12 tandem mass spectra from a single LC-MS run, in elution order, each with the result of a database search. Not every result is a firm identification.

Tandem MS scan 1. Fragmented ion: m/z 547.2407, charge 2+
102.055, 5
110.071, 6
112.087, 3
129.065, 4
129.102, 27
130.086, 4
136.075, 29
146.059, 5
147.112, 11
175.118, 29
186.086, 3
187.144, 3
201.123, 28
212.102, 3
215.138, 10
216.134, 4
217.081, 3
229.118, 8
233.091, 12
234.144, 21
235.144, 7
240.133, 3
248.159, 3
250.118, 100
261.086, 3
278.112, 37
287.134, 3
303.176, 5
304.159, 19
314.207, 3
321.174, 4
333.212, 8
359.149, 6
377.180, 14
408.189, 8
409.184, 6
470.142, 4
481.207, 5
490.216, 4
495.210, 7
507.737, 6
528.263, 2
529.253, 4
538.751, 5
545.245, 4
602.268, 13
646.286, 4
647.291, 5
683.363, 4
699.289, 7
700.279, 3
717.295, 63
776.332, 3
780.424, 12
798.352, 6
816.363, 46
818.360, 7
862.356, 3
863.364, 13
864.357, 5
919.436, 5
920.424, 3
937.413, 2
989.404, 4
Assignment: NYVN(+0.98)GHC(+57.02)TK
Assignment confidence: very strong, 99%
Other contenders: none found
Theoretical neutral mass: 1092.4658 Da | Bond coverage: 8 of 8 | Source protein: Sphingosine-1-phosphate lyase 1 (SGPL1, O95470) | Protein positions: 28-36 | Taxon: Homo sapiens
Explained peaks: 110.071 -> immonium H | 129.102 -> y1-H2O+ | 130.086 -> y1-NH3+ | 136.075 -> immonium Y | 147.112 -> y1+ | 248.159 -> y2+ | 250.118 -> a2+ | 261.086 -> b2-NH3+ | 278.112 -> b2+ | 359.149 -> y6++ | 377.180 -> b3+ | 408.189 -> y3+ | 409.184 -> int. VN(+0.98)GH | 470.142 -> int. N(+0.98)GHC(+57.02) | 481.207 -> y8-H2O++ | 490.216 -> y8++ | 545.245 -> y4+ | 602.268 -> y5+ | 699.289 -> y6-H2O+ | 717.295 -> y6+ | 798.352 -> y7-H2O+ | 816.363 -> y7+

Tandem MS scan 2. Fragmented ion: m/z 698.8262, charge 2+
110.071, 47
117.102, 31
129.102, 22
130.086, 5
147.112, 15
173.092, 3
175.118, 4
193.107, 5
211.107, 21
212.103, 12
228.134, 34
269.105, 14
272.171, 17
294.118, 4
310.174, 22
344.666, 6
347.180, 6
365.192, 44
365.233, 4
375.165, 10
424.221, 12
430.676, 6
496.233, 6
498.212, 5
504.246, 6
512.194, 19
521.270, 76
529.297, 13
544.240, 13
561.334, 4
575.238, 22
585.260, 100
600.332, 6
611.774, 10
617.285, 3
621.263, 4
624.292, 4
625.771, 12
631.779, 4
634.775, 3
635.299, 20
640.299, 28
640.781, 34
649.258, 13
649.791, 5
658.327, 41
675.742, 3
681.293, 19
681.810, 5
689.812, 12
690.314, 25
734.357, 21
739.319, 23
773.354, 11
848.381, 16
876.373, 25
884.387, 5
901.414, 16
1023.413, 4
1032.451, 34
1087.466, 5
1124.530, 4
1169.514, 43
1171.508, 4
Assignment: VQHMQDHPNYK
Assignment confidence: very strong, 99%
Other contenders: none found
Theoretical neutral mass: 1395.6354 Da | Bond coverage: 9 of 10 | Source protein: Transcription factor SOX-17 (SOX17, Q9H6I2) | Protein positions: 126-136 | Taxon: Homo sapiens
Explained peaks: 110.071 -> immonium H | 129.102 -> y1-H2O+ | 130.086 -> y1-NH3+ | 147.112 -> y1+ | 211.107 -> b2-NH3+ | 212.103 -> int. PN | 228.134 -> b2+ | 269.105 -> int. HM | 310.174 -> y2+ | 347.180 -> b3-H2O+ | 365.192 -> b3+ | 375.165 -> int. PNY | 424.221 -> y3+ | 496.233 -> b4+ | 504.246 -> y4-NH3+ | 512.194 -> int. HMQD | 521.270 -> y4+ | 544.240 -> b9++ | 585.260 -> y9++ | 624.292 -> b5+ | 625.771 -> b10++ | 640.781 -> y10-NH3++ | 658.327 -> y5+ | 689.812 -> precursor-H2O++ | 690.314 -> precursor-NH3++ | 739.319 -> b6+ | 773.354 -> y6+ | 848.381 -> a7+ | 876.373 -> b7+ | 884.387 -> y7-NH3+ | 901.414 -> y7+ | 1032.451 -> y8+ | 1087.466 -> b9+ | 1169.514 -> y9+

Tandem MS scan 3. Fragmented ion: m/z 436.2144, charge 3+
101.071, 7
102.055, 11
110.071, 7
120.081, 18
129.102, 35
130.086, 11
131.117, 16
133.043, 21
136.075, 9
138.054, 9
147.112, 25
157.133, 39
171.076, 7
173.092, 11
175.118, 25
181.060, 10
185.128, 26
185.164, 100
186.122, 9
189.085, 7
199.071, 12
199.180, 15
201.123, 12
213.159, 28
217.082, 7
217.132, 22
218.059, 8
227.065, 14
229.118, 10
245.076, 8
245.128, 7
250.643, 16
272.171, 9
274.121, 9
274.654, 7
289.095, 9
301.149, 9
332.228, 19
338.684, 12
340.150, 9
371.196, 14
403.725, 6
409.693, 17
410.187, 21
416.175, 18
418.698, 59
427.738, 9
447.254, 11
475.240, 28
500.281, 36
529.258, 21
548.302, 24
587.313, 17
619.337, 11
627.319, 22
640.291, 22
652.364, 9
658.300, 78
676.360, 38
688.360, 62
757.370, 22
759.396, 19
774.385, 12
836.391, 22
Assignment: EDLLC(+57.02)GATDGKK
Assignment confidence: very strong, 99%
Other contenders: none found
Theoretical neutral mass: 1305.6235 Da | Bond coverage: 9 of 11 | Source protein: Cation-independent mannose-6-phosphate receptor (IGF2R, P11717) | Protein positions: 471-482 | Taxon: Homo sapiens
Explained peaks: 102.055 -> a1+ | 129.102 -> y1-H2O+ | 130.086 -> y1-NH3+ | 133.043 -> immonium C(cam) | 147.112 -> y1+ | 217.082 -> a2+ | 227.065 -> b2-H2O+ | 245.076 -> b2+ | 274.654 -> y5++ | 289.095 -> int. C(+57.02)GA | 301.149 -> int. DGK | 332.228 -> y3+ | 338.684 -> y7++ | 340.150 -> b3-H2O+ | 409.693 -> y8-H2O++ | 410.187 -> y8-NH3++ | 418.698 -> y8++ | 447.254 -> y4+ | 475.240 -> y9++ | 548.302 -> y5+ | 619.337 -> y6+ | 676.360 -> y7+ | 836.391 -> y8+

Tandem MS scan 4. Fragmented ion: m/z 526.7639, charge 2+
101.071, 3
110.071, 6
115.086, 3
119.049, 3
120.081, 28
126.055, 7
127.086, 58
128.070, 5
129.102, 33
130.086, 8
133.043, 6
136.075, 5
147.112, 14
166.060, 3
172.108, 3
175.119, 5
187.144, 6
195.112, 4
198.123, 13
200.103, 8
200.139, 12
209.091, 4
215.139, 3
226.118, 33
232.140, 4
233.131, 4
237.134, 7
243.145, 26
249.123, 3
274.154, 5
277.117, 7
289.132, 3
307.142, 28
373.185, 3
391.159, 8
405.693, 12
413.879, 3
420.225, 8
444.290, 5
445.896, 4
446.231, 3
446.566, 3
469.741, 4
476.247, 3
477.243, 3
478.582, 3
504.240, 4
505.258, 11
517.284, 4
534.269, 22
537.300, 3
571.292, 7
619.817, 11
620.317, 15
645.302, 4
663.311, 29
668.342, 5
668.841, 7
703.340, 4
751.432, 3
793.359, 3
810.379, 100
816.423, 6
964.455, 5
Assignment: (+43.01)-AKFENLC(+57.02)K
Assignment confidence: very strong, 99%
Other contenders: none found
Theoretical neutral mass: 1051.5121 Da | Bond coverage: 7 of 7
Explained peaks: 120.081 -> immonium F | 129.102 -> y1-H2O+ | 130.086 -> y1-NH3+ | 133.043 -> immonium C(cam) | 147.112 -> y1+ | 226.118 -> b2-NH3+ | 243.145 -> b2+ | 249.123 -> int. FE-CO | 277.117 -> int. FE | 289.132 -> y2-H2O+ | 307.142 -> y2+ | 373.185 -> b3-NH3+ | 391.159 -> int. FEN | 405.693 -> y6++ | 420.225 -> y3+ | 469.741 -> y7++ | 504.240 -> int. FENL | 534.269 -> y4+ | 645.302 -> y5-H2O+ | 663.311 -> y5+ | 793.359 -> y6-NH3+ | 810.379 -> y6+

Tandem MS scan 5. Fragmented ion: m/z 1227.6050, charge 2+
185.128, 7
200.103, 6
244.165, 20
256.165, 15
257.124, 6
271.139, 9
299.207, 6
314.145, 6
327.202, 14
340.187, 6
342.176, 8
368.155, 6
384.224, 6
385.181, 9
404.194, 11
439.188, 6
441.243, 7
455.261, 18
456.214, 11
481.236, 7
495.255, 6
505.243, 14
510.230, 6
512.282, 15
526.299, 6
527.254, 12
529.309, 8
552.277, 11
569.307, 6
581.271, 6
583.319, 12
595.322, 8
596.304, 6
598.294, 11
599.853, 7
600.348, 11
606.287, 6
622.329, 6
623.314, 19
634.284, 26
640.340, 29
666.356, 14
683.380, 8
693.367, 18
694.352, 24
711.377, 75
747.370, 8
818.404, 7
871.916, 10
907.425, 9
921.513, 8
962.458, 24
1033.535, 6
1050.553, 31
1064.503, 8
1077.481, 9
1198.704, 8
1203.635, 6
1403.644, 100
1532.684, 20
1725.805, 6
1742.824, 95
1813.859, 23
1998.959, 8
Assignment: LAAAQGQAPLEPTQDGSAIETC(+57.02)PK picked at isotope +1
Assignment confidence: strong, 90%
Other contenders: none found
Theoretical neutral mass: 2452.1904 Da | Bond coverage: 17 of 23 | Source protein: Elongation factor-like GTPase 1 (EFL1, Q7Z2Z2) | Protein positions: 453-476 | Taxon: Homo sapiens
Explained peaks: 185.128 -> b2+ | 200.103 -> int. AQ | 244.165 -> y2+ | 256.165 -> b3+ | 257.124 -> int. AQG | 271.139 -> int. AAQ | 299.207 -> a4+ | 314.145 -> int. QGQ | 327.202 -> b4+ | 340.187 -> int. PLE | 342.176 -> int. AAAQ | 385.181 -> int. AQGQ | 404.194 -> y3+ | 455.261 -> b5+ | 495.255 -> b6-NH3+ | 505.243 -> y4+ | 512.282 -> b6+ | 622.329 -> b7-H2O+ | 623.314 -> b7-NH3+ | 634.284 -> y5+ | 640.340 -> b7+ | 683.380 -> a8+ | 693.367 -> b8-H2O+ | 694.352 -> b8-NH3+ | 711.377 -> b8+ | 747.370 -> y6+ | 818.404 -> y7+ | 871.916 -> y16++ | 907.425 -> y17++ | 921.513 -> b10+ | 962.458 -> y9+ | 1033.535 -> b11-NH3+ | 1050.553 -> b11+ | 1077.481 -> y10+ | 1403.644 -> y13+ | 1532.684 -> y14+ | 1725.805 -> y16-NH3+ | 1742.824 -> y16+ | 1813.859 -> y17+

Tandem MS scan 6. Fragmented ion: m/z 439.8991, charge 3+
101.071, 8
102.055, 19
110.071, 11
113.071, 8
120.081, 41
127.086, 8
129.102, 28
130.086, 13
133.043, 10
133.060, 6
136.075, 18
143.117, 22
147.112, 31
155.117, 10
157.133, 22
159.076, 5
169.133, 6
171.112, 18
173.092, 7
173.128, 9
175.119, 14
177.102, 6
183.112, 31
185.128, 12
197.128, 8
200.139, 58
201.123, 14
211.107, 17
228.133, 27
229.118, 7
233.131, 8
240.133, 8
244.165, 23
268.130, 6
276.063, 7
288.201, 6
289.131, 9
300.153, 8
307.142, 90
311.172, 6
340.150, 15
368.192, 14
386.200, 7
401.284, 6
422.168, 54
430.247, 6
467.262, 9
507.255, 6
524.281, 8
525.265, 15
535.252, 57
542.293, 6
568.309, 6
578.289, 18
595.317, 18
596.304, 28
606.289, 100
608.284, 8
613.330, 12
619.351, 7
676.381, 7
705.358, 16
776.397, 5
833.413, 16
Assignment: NLGTVGAVALDC(+57.02)K
Assignment confidence: very strong, 99%
Other contenders: none found
Theoretical neutral mass: 1316.6758 Da | Bond coverage: 10 of 12 | Source protein: Isoaspartyl peptidase/L-asparaginase (ASRGL1, Q7L266) | Protein positions: 165-177 | Taxon: Homo sapiens
Explained peaks: 129.102 -> y1-H2O+ | 130.086 -> y1-NH3+ | 133.043 -> immonium C(cam) | 143.117 -> int. LG-CO | 147.112 -> y1+ | 157.133 -> int. AL-CO | 159.076 -> int. GT | 171.112 -> int. LG | 173.128 -> int. TV-CO | 183.112 -> int. TV-H2O | 185.128 -> int. AL | 200.139 -> a2+ | 201.123 -> int. TV | 211.107 -> b2-NH3+ | 228.133 -> b2+ | 229.118 -> int. LD | 268.130 -> y4++ | 276.063 -> int. DC(+57.02) | 289.131 -> y2-H2O+ | 300.153 -> int. ALD | 307.142 -> y2+ | 368.192 -> b4-H2O+ | 386.200 -> b4+ | 422.168 -> y3+ | 467.262 -> b5-H2O+ | 524.281 -> b6-H2O+ | 525.265 -> b6-NH3+ | 535.252 -> y4+ | 542.293 -> b6+ | 595.317 -> b7-H2O+ | 596.304 -> b7-NH3+ | 606.289 -> y5+ | 613.330 -> b7+ | 705.358 -> y6+ | 776.397 -> y7+ | 833.413 -> y8+

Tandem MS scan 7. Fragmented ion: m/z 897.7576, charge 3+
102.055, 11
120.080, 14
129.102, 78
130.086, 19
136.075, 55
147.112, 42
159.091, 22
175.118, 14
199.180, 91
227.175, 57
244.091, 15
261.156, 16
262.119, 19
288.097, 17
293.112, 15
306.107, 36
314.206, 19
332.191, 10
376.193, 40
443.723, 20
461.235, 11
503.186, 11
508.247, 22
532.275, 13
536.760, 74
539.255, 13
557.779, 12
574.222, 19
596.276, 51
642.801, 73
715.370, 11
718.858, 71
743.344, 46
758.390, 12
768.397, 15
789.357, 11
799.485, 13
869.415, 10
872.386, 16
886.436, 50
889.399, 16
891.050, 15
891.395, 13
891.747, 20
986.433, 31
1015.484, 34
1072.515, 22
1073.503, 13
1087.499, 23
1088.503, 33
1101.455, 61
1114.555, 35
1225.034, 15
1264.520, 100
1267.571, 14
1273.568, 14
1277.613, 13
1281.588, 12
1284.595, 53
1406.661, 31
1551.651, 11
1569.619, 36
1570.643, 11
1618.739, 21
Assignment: KLNEC(+57.02)LQEVYEPDWPGRDEANK picked at isotope +1
Assignment confidence: strong, 90%
Other contenders: none found
Theoretical neutral mass: 2689.2442 Da | Bond coverage: 13 of 21 | Source protein: Myc box-dependent-interacting protein 1 (BIN1, O00499) | Protein positions: 81-102 | Taxon: Homo sapiens
Explained peaks: 102.055 -> immonium E | 129.102 -> y1-H2O+ | 130.086 -> y1-NH3+ | 136.075 -> immonium Y | 147.112 -> y1+ | 159.091 -> immonium W | 244.091 -> int. NE | 261.156 -> y2+ | 293.112 -> int. YE | 332.191 -> y3+ | 443.723 -> b7++ | 461.235 -> y4+ | 508.247 -> b8++ | 536.760 -> y9++ | 557.779 -> b9++ | 642.801 -> y11++ | 758.390 -> b6+ | 869.415 -> b7-NH3+ | 886.436 -> b7+ | 891.747 -> precursor-NH3+++ | 1015.484 -> b8+ | 1072.515 -> y9+ | 1114.555 -> b9+ | 1225.034 -> y20++ | 1267.571 -> y11-NH3+ | 1277.613 -> b10+ | 1281.588 -> y21++ | 1284.595 -> y11+ | 1406.661 -> b11+ | 1618.739 -> b13+

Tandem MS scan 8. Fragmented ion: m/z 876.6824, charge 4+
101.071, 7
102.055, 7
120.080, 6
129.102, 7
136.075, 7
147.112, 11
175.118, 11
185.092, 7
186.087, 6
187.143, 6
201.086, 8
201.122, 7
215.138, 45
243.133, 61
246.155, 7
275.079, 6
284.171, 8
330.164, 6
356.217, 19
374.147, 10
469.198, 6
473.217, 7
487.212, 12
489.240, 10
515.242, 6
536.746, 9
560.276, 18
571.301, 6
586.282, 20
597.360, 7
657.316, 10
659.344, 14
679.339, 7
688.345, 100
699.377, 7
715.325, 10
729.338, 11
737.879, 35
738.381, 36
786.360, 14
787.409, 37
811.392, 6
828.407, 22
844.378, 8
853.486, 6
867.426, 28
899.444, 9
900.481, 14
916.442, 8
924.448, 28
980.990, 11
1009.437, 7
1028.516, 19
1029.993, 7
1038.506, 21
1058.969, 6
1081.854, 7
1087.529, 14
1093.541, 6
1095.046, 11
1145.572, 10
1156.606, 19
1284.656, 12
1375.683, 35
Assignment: IEPSSSQVAEGQTLDLNC(+57.02)VVPGQSHAQVTWHK picked at isotope +1
Assignment confidence: strong, 90%
Other contenders: none found
Theoretical neutral mass: 3501.6947 Da | Bond coverage: 17 of 31 | Source protein: Basement membrane-specific heparan sulfate proteoglycan core protein (HSPG2, P98160) | Protein positions: 2345-2376 | Taxon: Homo sapiens
Explained peaks: 101.071 -> immonium Q | 102.055 -> immonium E | 129.102 -> y1-H2O+ | 147.112 -> y1+ | 185.092 -> int. PS | 186.087 -> int. GQ | 201.086 -> int. AE | 201.122 -> int. VT | 215.138 -> a2+ | 243.133 -> b2+ | 275.079 -> int. NC(+57.02) | 284.171 -> y2+ | 330.164 -> int. TLD | 374.147 -> int. NC(+57.02)V | 473.217 -> int. NC(+57.02)VV | 487.212 -> int. PSSSQ | 571.301 -> y4+ | 586.282 -> int. PSSSQV | 679.339 -> y12-H2O++ | 688.345 -> y12++ | 729.338 -> b7+ | 737.879 -> y13++ | 738.381 -> y13++ 13C | 787.409 -> y14++ | 828.407 -> b8+ | 867.426 -> y15++ | 899.444 -> b9+ | 924.448 -> y16++ | 980.990 -> y17++ | 1029.993 -> y18-NH3++ | 1038.506 -> y18++ | 1087.529 -> y30+++ | 1093.541 -> y9+ | 1095.046 -> y19++ | 1145.572 -> y20++ | 1375.683 -> y12+

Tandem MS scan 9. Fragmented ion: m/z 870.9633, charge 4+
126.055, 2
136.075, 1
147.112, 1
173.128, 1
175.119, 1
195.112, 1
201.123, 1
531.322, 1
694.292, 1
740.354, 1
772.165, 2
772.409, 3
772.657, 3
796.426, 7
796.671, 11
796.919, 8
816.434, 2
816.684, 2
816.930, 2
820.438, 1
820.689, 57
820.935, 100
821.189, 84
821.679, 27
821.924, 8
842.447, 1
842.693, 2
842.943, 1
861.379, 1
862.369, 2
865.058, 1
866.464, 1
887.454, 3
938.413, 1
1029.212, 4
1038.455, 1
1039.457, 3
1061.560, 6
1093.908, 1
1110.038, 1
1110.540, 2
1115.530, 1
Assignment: LSPPPSQSDQLLAESSSARPQLELHLRPQAAR picked at isotope +1
Assignment confidence: weak, 50%
Other contenders: none found
Explained peaks: 173.128 -> a2+ | 175.119 -> y1+ | 201.123 -> b2+ | 531.322 -> y9++ | 796.426 -> y29++++ | 796.671 -> y29++++ 13C | 796.919 -> y29++++ 13C2 | 820.689 -> y30++++ | 820.935 -> y30++++ 13C | 821.189 -> y30++++ 13C2 | 842.447 -> y31++++ | 842.693 -> y31++++ 13C | 842.943 -> y31++++ 13C2 | 866.464 -> precursor-NH3++++ | 1029.212 -> y28+++ | 1061.560 -> y29+++ | 1093.908 -> y30+++

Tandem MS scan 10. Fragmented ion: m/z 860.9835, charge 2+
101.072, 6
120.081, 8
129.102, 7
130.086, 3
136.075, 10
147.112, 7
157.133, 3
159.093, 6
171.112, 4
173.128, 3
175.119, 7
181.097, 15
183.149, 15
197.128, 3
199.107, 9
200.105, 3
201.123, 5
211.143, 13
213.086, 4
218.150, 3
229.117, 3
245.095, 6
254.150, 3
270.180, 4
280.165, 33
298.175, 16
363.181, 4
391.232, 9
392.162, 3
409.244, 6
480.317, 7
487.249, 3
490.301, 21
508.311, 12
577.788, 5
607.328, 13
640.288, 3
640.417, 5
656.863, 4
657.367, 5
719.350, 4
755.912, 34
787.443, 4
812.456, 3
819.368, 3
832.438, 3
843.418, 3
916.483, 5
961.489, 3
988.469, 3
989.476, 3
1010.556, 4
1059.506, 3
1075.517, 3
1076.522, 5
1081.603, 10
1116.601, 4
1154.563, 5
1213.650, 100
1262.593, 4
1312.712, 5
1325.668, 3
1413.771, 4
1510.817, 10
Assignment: PLPTVPSLEAAQQLTR
Assignment confidence: very strong, 99%
Other contenders: none found
Theoretical neutral mass: 1719.9519 Da | Bond coverage: 9 of 15 | Source protein: Polyamine-transporting ATPase 13A2 (ATP13A2, Q9NQ11) | Protein positions: 694-709 | Taxon: Homo sapiens
Explained peaks: 101.072 -> immonium Q | 171.112 -> int. PT-CO | 173.128 -> int. TV-CO | 175.119 -> y1+ | 181.097 -> int. PT-H2O | 183.149 -> a2+ | 197.128 -> int. VP | 199.107 -> int. PT | 201.123 -> int. TV | 211.143 -> b2+ | 280.165 -> int. PTV-H2O | 298.175 -> int. PTV | 391.232 -> b4-H2O+ | 409.244 -> b4+ | 480.317 -> a5+ | 490.301 -> b5-H2O+ | 508.311 -> b5+ | 607.328 -> y11++ | 656.863 -> y12++ | 657.367 -> y12++ 13C | 755.912 -> y14++ | 787.443 -> y7+ | 812.456 -> y15++ | 916.483 -> y8+ | 1116.601 -> y10+ | 1213.650 -> y11+ | 1312.712 -> y12+ | 1413.771 -> y13+ | 1510.817 -> y14+

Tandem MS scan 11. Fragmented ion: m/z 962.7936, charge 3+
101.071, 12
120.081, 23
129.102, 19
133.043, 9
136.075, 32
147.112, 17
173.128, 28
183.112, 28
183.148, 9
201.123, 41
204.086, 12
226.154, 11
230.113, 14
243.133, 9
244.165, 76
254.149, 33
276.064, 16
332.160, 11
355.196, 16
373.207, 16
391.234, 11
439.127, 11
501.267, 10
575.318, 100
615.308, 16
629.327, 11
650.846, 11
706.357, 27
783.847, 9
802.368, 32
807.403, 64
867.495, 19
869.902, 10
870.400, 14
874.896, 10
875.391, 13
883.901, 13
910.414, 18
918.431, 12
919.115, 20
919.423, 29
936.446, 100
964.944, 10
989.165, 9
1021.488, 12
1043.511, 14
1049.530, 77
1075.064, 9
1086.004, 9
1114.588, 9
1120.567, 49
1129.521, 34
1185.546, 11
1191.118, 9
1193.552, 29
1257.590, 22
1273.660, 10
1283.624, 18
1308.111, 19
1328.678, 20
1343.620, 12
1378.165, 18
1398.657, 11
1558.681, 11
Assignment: LSATQQSELRDVC(+57.02)DYAIETMPSFPK
Assignment confidence: very strong, 99%
Other contenders: none found
Theoretical neutral mass: 2885.3575 Da | Bond coverage: 22 of 24
Explained peaks: 101.071 -> immonium Q | 120.081 -> immonium F | 129.102 -> y1-H2O+ | 133.043 -> immonium C(cam) | 136.075 -> immonium Y | 147.112 -> y1+ | 173.128 -> a2+ | 183.112 -> b2-H2O+ | 201.123 -> b2+ | 226.154 -> y2-H2O+ | 230.113 -> int. TQ | 243.133 -> int. EL | 244.165 -> y2+ | 254.149 -> b3-H2O+ | 276.064 -> int. C(+57.02)D | 332.160 -> int. PSF | 355.196 -> b4-H2O+ | 373.207 -> b4+ | 391.234 -> y3+ | 439.127 -> int. C(+57.02)DY | 501.267 -> b5+ | 575.318 -> y5+ | 615.308 -> b11++ | 629.327 -> b6+ | 706.357 -> y6+ | 802.368 -> b14++ | 807.403 -> y7+ | 874.896 -> b15-H2O++ | 875.391 -> b15-NH3++ | 883.901 -> b15++ | 910.414 -> b16-H2O++ | 918.431 -> y8-H2O+ | 919.423 -> b16++ | 936.446 -> y8+ | 964.944 -> y16++ | 1021.488 -> y17++ | 1049.530 -> y9+ | 1086.004 -> y18++ | 1114.588 -> b10+ | 1120.567 -> y10+ | 1129.521 -> y19++ | 1193.552 -> y20++ | 1257.590 -> y21++ | 1283.624 -> y11+ | 1308.111 -> y22++ | 1328.678 -> b12+ | 1343.620 -> y23++ | 1398.657 -> y12+ | 1558.681 -> y13+

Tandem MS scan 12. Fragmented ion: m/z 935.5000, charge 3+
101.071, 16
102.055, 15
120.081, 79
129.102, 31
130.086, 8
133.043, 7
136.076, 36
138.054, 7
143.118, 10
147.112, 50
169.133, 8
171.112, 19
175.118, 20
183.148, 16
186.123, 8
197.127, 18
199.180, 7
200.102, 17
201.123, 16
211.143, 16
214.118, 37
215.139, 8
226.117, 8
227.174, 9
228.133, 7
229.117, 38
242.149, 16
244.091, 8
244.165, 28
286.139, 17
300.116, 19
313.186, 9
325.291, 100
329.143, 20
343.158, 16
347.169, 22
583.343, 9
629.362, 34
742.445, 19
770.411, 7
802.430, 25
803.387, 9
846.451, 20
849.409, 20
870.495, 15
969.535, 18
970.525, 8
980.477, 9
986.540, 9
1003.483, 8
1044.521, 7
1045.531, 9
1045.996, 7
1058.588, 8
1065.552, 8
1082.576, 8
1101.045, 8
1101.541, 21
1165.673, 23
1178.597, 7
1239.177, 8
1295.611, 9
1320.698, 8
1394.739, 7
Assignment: (+43.01)-GIDPDSPLFQAILDNPVVQLGLTNPK
Assignment confidence: strong, 90%
Other contenders: none found
Theoretical neutral mass: 2803.4756 Da | Bond coverage: 9 of 25 | Source protein: Ubiquitin-associated domain-containing protein 1 (UBAC1, Q9BSL1) | Protein positions: 339-364 | Taxon: Homo sapiens
Explained peaks: 101.071 -> immonium Q | 120.081 -> immonium F | 129.102 -> y1-H2O+ | 130.086 -> y1-NH3+ | 147.112 -> y1+ | 186.123 -> a2+ | 214.118 -> b2+ | 244.165 -> y2+ | 300.116 -> int. PDS | 313.186 -> int. QAI | 329.143 -> b3+ | 343.158 -> int. LDN | 347.169 -> int. FQA | 583.343 -> y11++ | 629.362 -> y6+ | 742.445 -> y7+ | 870.495 -> y8+ | 1165.673 -> y11+ | 1394.739 -> y13+

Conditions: The sample under study is from Homo sapiens. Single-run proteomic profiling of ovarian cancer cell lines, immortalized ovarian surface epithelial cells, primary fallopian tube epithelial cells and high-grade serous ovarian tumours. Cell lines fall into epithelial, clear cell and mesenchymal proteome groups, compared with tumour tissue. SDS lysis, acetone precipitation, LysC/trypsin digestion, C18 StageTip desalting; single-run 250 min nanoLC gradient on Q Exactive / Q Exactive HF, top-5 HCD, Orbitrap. Sample details: material: primary fallopian tube epithelial cells. The digesting enzyme was trypsin. Tandem mass spectra were obtained by HCD.